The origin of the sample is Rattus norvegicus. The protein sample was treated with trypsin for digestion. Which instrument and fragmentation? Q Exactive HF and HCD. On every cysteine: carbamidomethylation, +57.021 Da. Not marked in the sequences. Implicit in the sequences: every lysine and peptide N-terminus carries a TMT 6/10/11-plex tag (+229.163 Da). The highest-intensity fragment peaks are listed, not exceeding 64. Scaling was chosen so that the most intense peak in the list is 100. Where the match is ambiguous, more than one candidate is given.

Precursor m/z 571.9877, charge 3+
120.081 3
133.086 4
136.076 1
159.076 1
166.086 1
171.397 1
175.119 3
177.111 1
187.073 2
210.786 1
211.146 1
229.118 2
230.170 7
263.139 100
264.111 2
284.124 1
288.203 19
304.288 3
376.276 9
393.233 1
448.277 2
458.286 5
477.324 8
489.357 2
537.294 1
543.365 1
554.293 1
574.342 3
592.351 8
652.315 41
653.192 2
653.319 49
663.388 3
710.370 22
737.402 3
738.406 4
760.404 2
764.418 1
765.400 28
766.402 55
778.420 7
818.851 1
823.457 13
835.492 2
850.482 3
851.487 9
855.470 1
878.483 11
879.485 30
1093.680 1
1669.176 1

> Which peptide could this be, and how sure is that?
{"AFFDLIDADTK": "99%"}

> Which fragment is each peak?
376.276 y1, 477.324 y2, 592.351 y3, 663.388 y4, 778.420 y5, 448.277 b2, 710.370 b4, 823.457 b5, 574.342 y3-H2O, 760.404 y5-H2O, 120.081 imm. F, 230.170 tag ion